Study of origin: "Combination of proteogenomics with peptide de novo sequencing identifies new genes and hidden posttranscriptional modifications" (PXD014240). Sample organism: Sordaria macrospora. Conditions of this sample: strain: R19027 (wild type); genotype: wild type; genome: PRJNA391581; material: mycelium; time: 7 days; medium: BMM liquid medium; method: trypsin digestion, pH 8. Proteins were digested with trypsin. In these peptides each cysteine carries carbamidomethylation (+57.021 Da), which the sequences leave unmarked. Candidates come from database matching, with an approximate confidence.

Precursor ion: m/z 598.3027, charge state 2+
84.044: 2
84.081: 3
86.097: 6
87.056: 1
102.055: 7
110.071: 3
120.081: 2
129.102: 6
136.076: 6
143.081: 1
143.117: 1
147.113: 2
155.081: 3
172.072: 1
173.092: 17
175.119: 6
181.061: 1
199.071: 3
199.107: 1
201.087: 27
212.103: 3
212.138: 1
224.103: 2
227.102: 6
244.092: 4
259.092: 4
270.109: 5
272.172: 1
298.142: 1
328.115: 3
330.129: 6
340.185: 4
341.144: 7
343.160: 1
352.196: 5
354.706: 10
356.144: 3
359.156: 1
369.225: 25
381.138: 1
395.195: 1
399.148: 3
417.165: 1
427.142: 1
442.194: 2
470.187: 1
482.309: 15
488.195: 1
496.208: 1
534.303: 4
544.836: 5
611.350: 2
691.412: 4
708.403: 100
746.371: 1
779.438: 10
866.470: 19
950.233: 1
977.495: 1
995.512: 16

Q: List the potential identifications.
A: AEESAPELPPR
Probability correct: 0.99

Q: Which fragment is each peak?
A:
84.044  immonium E-H2O
86.097  immonium L/I
102.055  immonium E
173.092  a2
175.119  y1
199.107  int. PE-CO
201.087  b2
227.102  int. PE
259.092  int. EE
272.172  y2
298.142  int. APE
330.129  b3
340.185  int. PEL
352.196  y3-NH3
354.706  y6++
369.225  y3
399.148  b4-H2O
417.165  b4
470.187  b5-H2O
482.309  y4
488.195  b5
611.350  y5
708.403  y6
779.438  y7
866.470  y8
977.495  y9-H2O
995.512  y9

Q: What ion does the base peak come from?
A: The ion at m/z 708.403 is y6, corresponding to the last 6 residues (PELPPR), charge 1+.

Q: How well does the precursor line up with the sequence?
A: The error is +2.3 ppm relative to the theoretical m/z of 598.3013.